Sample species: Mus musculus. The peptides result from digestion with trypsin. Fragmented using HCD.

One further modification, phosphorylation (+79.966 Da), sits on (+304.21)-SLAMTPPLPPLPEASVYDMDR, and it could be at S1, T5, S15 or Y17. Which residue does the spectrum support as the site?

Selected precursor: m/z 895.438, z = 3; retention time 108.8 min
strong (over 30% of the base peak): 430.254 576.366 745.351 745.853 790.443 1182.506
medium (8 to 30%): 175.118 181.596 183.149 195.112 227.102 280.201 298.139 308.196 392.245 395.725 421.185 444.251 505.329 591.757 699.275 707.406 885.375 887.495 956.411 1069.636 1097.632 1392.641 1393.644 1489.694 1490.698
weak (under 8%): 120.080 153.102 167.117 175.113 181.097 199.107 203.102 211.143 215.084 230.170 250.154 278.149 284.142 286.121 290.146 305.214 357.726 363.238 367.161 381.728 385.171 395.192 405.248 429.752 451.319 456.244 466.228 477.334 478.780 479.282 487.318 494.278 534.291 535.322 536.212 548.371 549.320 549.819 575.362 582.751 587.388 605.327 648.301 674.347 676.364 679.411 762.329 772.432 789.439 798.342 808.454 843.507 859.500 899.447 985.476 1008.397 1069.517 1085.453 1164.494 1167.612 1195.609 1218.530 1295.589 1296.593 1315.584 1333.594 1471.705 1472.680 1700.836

Fits T5, not S1: b2 at 505.329, b3 at 576.366 and b4 at 707.406. T5 fits y13²⁺ at 745.351, y8 at 956.411 and y10 at 1182.506; the alternative, S15, fails to. It is T5, and not Y17, that fits y13²⁺ at 745.351, y8 at 956.411 and y10 at 1182.506. The peptide is (+304.21)-SLAMT(+79.97)PPLPPLPEASVYDMDR; the site is T5.

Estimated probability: 0.99
Matched peaks:
| m/z | ion |
|---|---|
| 175.118 | y1 |
| 290.146 | y2 |
| 421.185 | y3 |
| 536.212 | y4 |
| 699.275 | y5 |
| 798.342 | y6 |
| 885.375 | y7 |
| 956.411 | y8 |
| 1085.453 | y9 |
| 1182.506 | y10 |
| 591.757 | y10²⁺ |
| 1295.589 | y11 |
| 648.301 | y11²⁺ |
| 1392.641 | y12 |
| 1489.694 | y13 |
| 745.351 | y13²⁺ |
| 392.245 | b1 |
| 505.329 | b2 |
| 576.366 | b3 |
| 707.406 | b4 |
| 985.476 | b6 |
| 1195.609 | b8 |
| 1164.494 | y10-H2O |
| 582.751 | y10-H2O²⁺ |
| 1472.680 | y13-NH3 |
| 487.318 | b2-H2O |
| 790.443 | b5-H3PO4 |
| 887.495 | b6-H3PO4 |
| 1097.632 | b8-H3PO4 |
| 477.334 | a2 |
| 548.371 | a3 |
| 679.411 | a4 |
| 1167.612 | a8 |
| 167.117 | internal PP-CO |
| 183.149 | internal PL-CO |
| 195.112 | internal PP |
| 199.107 | internal PE-CO |
| 211.143 | internal PL |
| 227.102 | internal PE |
| 298.139 | internal PEA |
| 308.196 | internal PPL |
| 385.171 | internal PEAS |
| 405.248 | internal PPLP |
| 534.291 | internal PPLPE |
| 605.327 | internal PPLPEA |
| 305.214 | cleaved tag |
| 745.853 | y13²⁺ iso1 |
| 1296.593 | y11 iso1 |
| 1393.644 | y12 iso1 |
| 1490.698 | y13 iso1 |